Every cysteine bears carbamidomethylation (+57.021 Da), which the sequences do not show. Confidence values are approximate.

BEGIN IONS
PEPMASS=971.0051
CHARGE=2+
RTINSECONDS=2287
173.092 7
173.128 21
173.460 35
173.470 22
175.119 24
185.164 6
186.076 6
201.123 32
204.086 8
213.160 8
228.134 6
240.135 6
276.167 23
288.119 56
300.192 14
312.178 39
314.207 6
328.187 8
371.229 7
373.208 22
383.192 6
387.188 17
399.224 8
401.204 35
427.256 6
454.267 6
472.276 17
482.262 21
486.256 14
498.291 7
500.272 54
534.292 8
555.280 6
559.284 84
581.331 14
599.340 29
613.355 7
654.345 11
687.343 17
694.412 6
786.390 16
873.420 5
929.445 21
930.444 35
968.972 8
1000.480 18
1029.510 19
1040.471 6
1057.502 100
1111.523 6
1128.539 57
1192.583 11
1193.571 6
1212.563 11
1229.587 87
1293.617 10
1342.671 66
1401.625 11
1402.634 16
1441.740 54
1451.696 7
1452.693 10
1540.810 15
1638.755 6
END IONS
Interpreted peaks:
* 173.092 = b2+
* 175.119 = y1+
* 185.164 = internal IV-CO
* 213.160 = internal IV
* 276.167 = y2+
* 288.119 = b3+
* 314.207 = internal VIT
* 328.187 = internal DIV
* 373.208 = a4+
* 383.192 = b4-H2O+
* 399.224 = internal ADIV
* 401.204 = b4+
* 427.256 = internal DIVV
* 472.276 = a5+
* 482.262 = b5-H2O+
* 500.272 = b5+
* 559.284 = y5+
* 581.331 = b6-H2O+
* 599.340 = b6+
* 687.343 = y6+
* 694.412 = b7-H2O+
* 929.445 = y8+
* 1000.480 = y9+
* 1040.471 = y10-NH3+
* 1057.502 = y10+
* 1111.523 = y11-NH3+
* 1128.539 = y11+
* 1212.563 = y12-NH3+
* 1229.587 = y12+
* 1342.671 = y13+
* 1441.740 = y14+
* 1540.810 = y15+
Peptide: TADIVVITAGANQQPGETR
How sure: 99%
Other possibilities: none
Elemental formula: C81H137N25O30
Calculated monoisotopic mass: 1939.9963 Da
Mass error: -0.3 ppm
Explained intensity: 68%
Bonds covered: 14 of 18
Observed mass: 1939.996 Da

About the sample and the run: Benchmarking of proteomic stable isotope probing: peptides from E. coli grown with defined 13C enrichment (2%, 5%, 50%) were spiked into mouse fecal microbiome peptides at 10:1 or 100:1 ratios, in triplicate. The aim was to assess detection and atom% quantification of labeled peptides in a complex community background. Enzyme: trypsin. Precursors were fragmented using HCD; instrument: Orbitrap Fusion.